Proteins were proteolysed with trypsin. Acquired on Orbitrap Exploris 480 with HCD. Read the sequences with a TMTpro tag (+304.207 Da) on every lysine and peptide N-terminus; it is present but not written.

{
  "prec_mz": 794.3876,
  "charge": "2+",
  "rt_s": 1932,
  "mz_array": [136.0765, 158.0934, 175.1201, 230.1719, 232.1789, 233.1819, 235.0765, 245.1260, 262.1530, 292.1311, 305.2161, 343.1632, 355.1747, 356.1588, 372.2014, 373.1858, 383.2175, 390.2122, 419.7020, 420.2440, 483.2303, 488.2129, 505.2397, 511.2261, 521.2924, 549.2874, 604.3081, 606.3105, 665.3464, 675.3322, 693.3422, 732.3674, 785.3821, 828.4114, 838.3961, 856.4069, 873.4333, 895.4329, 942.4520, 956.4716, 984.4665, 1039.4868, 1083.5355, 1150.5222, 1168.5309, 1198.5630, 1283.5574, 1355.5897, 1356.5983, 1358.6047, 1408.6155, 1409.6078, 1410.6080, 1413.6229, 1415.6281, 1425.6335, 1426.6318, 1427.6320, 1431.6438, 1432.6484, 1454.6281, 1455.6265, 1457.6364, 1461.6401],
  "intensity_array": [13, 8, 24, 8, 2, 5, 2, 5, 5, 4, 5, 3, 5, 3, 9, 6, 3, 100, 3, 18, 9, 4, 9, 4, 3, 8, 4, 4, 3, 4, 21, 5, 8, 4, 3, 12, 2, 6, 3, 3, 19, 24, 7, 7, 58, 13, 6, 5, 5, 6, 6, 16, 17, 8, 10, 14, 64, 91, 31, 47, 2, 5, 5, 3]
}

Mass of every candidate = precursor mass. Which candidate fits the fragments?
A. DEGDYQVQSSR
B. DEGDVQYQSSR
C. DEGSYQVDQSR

(C)
How many b and y ions does each candidate match? 8 for A, 8 for B and 17 for C.

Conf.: very strong, 99%
Peak annotations: [(175.12, "y1 +R"), (262.15, "y2 +S"), (390.21, "y3 +Q"), (505.24, "y4 +D"), (604.31, "y5 +V"), (732.37, "y6 +Q"), (895.43, "y7 +Y"), (1039.49, "y9 +GS"), (1168.53, "y10 +E"), (420.24, "b1 +D"), (549.29, "b2 +E"), (606.31, "b3 +G"), (693.34, "b4 +S"), (856.41, "b5 +Y"), (984.47, "b6 +Q"), (1083.54, "b7 +V"), (1198.56, "b8 +D"), (158.09, "y1-NH3"), (245.13, "y2-NH3"), (372.20, "y3-H2O"), (373.19, "y3-NH3"), (488.21, "y4-NH3"), (1150.52, "y10-H2O"), (675.33, "b4-H2O"), (838.40, "b5-H2O"), (521.29, "a2"), (665.35, "a4"), (828.41, "a5"), (956.47, "a6"), (785.38, "p-H2O²⁺"), (292.13, "internal YQ"), (343.16, "internal QVD"), (136.08, "Imm-Y"), (305.22, "whole tag")]